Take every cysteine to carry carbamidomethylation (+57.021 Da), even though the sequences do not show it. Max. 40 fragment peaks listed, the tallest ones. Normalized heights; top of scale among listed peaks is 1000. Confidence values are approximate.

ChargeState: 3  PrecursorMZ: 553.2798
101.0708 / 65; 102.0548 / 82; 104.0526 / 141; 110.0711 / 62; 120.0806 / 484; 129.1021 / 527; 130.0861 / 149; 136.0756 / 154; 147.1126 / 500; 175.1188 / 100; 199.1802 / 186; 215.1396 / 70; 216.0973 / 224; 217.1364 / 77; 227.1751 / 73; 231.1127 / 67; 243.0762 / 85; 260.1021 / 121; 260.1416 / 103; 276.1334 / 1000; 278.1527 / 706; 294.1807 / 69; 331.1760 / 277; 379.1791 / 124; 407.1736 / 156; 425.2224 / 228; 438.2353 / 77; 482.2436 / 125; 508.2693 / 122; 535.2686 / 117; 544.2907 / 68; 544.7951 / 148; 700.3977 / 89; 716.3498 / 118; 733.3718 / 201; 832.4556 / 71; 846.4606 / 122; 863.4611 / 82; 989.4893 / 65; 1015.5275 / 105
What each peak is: 102.0548 immonium E; 104.0526 immonium M; 110.0711 immonium H; 175.1188 y1; 216.0973 b2; 733.3718 b15-H2O^2+
Candidate: TNVLTASAGEAIM[+15.9949]AHR [0.60]
Neutral mass: 1656.818 Da

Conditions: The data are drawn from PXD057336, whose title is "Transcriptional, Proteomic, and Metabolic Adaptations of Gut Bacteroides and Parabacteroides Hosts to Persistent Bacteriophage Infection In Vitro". enzyme=trypsin. Tandem mass spectra were obtained on Orbitrap Exploris 480 by means of HCD fragmentation.